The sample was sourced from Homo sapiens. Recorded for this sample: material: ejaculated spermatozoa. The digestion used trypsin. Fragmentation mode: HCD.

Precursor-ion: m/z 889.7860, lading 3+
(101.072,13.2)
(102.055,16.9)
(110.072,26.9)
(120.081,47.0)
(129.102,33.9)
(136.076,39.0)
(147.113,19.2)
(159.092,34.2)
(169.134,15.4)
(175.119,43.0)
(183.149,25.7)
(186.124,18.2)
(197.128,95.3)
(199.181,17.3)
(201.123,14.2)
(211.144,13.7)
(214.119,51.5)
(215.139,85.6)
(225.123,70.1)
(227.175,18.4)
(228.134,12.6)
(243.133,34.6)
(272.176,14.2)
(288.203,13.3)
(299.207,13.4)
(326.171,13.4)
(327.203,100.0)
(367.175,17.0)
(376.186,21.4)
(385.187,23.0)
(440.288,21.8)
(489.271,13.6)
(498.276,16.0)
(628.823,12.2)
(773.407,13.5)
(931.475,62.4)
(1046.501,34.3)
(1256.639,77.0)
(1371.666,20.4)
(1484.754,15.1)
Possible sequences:
  [Acetyl]-SILTDNPTWIIDPIDGTTNFVHR, 90%
Mods: acetylation on the N-terminus
Calculated mass: 2666.3340 Da
Mass error: +0.8 ppm
Intensity explained: 58%
Organism: Homo sapiens
Measured neutral mass: 2666.336 Da
Order not shown by the fragments: S1-I2, L3-I10, P13-I14, G16-T17, T18-H22
Peak annotations: 215.139 a2, 1256.639 y11, 225.123 b2-H2O, 931.475 y8, 120.081 Imm-F, 175.119 y1, 243.133 b2, 1046.501 y9, 159.092 Imm-W, 110.072 Imm-H, 183.149 internal PI-CO, 385.187 internal PTW, 1371.666 y12, 227.175 internal IL, 199.181 internal IL-CO, 367.175 internal PTW-H2O, 102.055 a1, 1484.754 y13, 211.144 internal PI, 773.407 y6, 326.171 internal IDP, 628.823 y11++